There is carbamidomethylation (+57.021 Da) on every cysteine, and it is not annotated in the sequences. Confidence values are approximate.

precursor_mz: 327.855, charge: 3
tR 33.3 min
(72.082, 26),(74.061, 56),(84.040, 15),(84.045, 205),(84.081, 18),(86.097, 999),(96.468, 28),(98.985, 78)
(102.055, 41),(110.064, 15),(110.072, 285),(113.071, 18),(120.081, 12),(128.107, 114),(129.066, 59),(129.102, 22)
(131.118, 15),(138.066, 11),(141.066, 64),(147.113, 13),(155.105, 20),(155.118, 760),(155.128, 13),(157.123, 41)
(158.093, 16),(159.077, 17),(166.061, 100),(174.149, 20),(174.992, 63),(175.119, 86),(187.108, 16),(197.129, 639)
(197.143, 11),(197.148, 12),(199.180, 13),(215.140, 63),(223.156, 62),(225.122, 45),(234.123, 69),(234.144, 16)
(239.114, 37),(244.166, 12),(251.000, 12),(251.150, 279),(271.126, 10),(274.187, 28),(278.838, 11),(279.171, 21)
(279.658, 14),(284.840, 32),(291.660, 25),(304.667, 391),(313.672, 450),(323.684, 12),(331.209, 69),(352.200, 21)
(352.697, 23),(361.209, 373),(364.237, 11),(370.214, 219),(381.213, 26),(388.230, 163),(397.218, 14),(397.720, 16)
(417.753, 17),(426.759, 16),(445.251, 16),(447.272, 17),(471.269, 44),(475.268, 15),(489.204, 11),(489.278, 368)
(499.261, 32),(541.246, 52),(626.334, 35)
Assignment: ELLHTGGVR
Estimated confidence: 0.99
Alternative assignments: none found
Molecular formula: C42H72N14O13 | Calculated monoisotopic mass: 980.5403 Da | Explained intensity: 64% | Observed mass: 980.543 Da | Order taken from the database: none
Labelled peaks: 175.119 [y1] | 274.187 [y2] | 331.209 [y3] | 388.230 [y4] | 489.278 [y5] | 626.334 [y6] | 313.672 [y6 2+] | 370.214 [y7 2+] | 426.759 [y8 2+] | 284.840 [y8 3+] | 158.093 [y1-NH3] | 471.269 [y5-H2O] | 304.667 [y6-H2O 2+] | 361.209 [y7-H2O 2+] | 417.753 [y8-H2O 2+] | 225.122 [b2-H2O] | 475.268 [b4-H2O] | 102.055 [a1] | 215.140 [a2] | 141.066 [int(TG-H2O)] | 159.077 [int(TG)] | 223.156 [int(LH-CO)] | 239.114 [int(HT)] | 251.150 [int(LH)] | 352.200 [int(LHT)] | 364.237 [int(LLH)] | 72.082 [V immonium] | 74.061 [T immonium] | 84.045 [E-H2O immonium] | 86.097 [L/I immonium] | 110.072 [H immonium]

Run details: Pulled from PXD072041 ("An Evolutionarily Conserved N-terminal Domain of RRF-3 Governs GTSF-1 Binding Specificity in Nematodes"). Species in the dataset: Caenorhabditis briggsae and Pristionchus pacificus. Gravid adult lysate immunoprecipitation; short SDS-PAGE run, in-gel trypsin digestion, StageTip desalting; nano-LC C18 94 min gradient on Q Exactive Plus, top 10 data-dependent acquisition, label-free quantification with MaxQuant. The sample: material: whole animals (gravid adults); genotype: wild type; treatment: IgG control (rabbit IgG); time: adult; extract: immunoprecipitation. Protein cleavage by trypsin. Mass spectrometer Q Exactive Plus, fragmentation HCD.